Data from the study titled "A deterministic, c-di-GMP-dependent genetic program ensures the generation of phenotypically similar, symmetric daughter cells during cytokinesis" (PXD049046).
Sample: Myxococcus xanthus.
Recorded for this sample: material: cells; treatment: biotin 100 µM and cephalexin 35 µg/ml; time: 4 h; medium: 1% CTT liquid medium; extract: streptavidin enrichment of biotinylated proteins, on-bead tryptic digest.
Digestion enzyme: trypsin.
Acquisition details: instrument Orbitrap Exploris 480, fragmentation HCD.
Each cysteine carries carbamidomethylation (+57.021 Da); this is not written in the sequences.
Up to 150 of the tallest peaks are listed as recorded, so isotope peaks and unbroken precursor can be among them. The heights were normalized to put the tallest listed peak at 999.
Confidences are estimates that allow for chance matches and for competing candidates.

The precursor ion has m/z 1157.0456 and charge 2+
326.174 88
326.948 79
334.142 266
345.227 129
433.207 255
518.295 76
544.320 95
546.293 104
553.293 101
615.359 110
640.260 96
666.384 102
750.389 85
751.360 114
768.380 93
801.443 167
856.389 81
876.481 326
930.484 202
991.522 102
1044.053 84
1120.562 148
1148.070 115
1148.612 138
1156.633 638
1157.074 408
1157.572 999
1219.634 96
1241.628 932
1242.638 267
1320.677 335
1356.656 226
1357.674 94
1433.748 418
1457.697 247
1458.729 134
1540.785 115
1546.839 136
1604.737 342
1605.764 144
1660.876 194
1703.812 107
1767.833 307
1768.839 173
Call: GFEVLYM[+15.9949]TDPVDEWAAQGLR (prob. 0.99)
Modified residues: oxidation on M7; Chemical formula: C104H153N25O33S; Monoisotopic mass: 2312.0783 Da; Mass error: -0.7 ppm; Share of listed intensity explained: 43%; Backbone bonds with an ion: 12 of 19; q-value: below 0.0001; Source protein: Chaperone protein HtpG (htpG, Q1CZI7); Position in protein: 459-478; Neutral mass: 2312.077 Da
Fragment assignments: 334.142 -> b3; 345.227 -> y3; 433.207 -> b4; 518.295 -> a5; 544.320 -> y5; 546.293 -> b5; 615.359 -> y6; 801.443 -> y7; 856.389 -> b7; 930.484 -> y8; 1241.628 -> y11; 1242.638 -> y11 iso1; 1356.656 -> y12; 1457.697 -> y13; 1604.737 -> y14; 1703.812 -> y15-CH4SO; 1767.833 -> y15; 1768.839 -> y15 iso1
Likely also present: INTPDLNILTVEDPVEYQLK/2 at m/z 1157.61, with 876.481 -> y7; 1320.677 -> y11; 1433.748 -> y12; 1546.839 -> y13; 1660.876 -> y14